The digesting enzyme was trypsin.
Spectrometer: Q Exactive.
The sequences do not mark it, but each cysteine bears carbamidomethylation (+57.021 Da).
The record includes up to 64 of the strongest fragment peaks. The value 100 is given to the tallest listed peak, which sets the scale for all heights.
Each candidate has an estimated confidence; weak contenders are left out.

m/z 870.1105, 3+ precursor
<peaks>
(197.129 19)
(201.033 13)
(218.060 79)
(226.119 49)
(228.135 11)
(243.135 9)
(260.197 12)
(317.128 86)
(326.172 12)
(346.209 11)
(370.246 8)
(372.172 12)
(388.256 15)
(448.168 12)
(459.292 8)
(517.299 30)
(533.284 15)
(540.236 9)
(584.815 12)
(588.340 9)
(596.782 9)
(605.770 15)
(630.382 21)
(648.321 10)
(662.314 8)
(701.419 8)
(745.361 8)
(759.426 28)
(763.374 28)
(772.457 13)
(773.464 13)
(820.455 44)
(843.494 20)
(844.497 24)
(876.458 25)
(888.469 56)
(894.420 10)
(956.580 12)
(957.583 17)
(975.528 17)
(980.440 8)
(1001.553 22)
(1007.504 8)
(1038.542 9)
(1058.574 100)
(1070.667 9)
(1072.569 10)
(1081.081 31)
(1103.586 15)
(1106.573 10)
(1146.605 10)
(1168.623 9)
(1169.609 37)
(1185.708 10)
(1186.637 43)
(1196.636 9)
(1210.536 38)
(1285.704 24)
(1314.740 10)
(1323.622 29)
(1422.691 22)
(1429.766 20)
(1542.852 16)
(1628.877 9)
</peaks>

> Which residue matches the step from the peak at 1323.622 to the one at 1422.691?
Difference 99.069, in line with valine (V) (residue mass 99.068).

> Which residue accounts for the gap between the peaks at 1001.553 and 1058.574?
Between the peaks lies a gap of 57.021, matching glycine (G), for which the residue mass is 57.021.

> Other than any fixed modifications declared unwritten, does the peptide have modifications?
No.

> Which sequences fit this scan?
GCVMPANHLTEIVQGIEEIEQLK
ID confidence: 99%

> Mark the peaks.
1058.574 [y9] | 317.128 [b3] | 218.060 [b2] | 888.469 [y7] | 1186.637 [y10] | 1210.536 [b11] | 1169.609 [y10-NH3] | 1081.081 [y19++] | 517.299 [y4] | 1323.622 [b12] | 759.426 [y6] | 1285.704 [y11] | 1001.553 [y8] | 1422.691 [b13] | 630.382 [y5] | 605.770 [b11++] | 388.256 [y3] | 533.284 [internal-PANHL] | 372.172 [internal-IEE] | 584.815 [y10-H2O++] | 260.197 [y2] | 448.168 [b4] | 228.135 [internal-VQ] | 1072.569 [y19-NH3++] | 1146.605 [y20++] | 1628.877 [y14] | 243.135 [internal-EI] | 1168.623 [y10-H2O] | 662.314 [b12++] | 370.246 [y3-H2O] | 980.440 [b9]
Apparently also in the isolation window: VPLDEDLLAAIELAQK, 2+, precursor 869.49. Ions: 197.129 [b2] | 346.209 [y3] | 459.292 [y4] | 588.340 [y5] | 701.419 [y6] | 772.457 [y7] | 843.494 [y8] | 956.580 [y9]